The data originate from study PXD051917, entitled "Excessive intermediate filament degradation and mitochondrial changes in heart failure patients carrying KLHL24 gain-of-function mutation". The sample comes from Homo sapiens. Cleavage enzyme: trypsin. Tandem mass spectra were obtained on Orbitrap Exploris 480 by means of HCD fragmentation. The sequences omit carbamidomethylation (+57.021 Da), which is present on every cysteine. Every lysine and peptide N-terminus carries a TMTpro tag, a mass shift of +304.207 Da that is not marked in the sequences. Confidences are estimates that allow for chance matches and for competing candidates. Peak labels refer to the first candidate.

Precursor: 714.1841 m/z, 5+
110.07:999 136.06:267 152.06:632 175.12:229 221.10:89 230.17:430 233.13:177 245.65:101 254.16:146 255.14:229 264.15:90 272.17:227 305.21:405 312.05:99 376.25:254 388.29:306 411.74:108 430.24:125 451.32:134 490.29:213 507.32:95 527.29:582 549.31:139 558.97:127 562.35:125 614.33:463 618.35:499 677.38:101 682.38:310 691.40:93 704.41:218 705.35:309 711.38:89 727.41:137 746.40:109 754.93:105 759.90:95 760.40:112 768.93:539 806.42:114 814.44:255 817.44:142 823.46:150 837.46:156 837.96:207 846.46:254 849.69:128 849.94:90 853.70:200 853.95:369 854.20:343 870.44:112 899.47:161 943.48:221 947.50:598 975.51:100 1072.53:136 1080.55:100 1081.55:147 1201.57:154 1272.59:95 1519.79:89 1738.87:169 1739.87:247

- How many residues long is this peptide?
  23 residues.

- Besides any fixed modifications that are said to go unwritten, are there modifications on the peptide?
  None.

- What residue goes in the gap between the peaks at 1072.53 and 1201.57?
  Observed 129.04, residue mass 129.04, matched to glutamate (E).

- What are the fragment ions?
  * 175.12 = y1
* 272.17 = y2
* 430.24 = y4
* 527.29 = y5
* 264.15 = y5²⁺
* 614.33 = y6
* 727.41 = y7
* 814.44 = y8
* 943.48 = y9
* 1072.53 = y10
* 1201.57 = y11
* 817.44 = y12²⁺
* 947.50 = y14²⁺
* 1080.55 = y16²⁺
* 376.25 = b1
* 490.29 = b2
* 618.35 = b3
* 846.46 = b5
* 975.51 = b6
* 704.41 = b7²⁺
* 768.93 = b8²⁺
* 837.46 = b9²⁺
* 255.14 = y2-NH3
* 562.35 = internal EK
* 677.38 = internal DEK
* 691.40 = internal EKE
* 806.42 = internal DEKE
* 110.07 = Imm-H
* 305.21 = cleaved tag
* 837.96 = b9²⁺ 13C

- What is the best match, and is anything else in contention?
  ANQIDEKEHPYKEEESISPGTPR
Posterior probability: 99%

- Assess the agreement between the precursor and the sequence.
  Compared with the calculated m/z (714.1840), the error amounts to +0.2 ppm.

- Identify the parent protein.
  Alpha-protein kinase 2 (ALPK2, Q86TB3), residues 137 to 159.

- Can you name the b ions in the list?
  b1, b2, b3, b5, b6, b7, b8 and b9.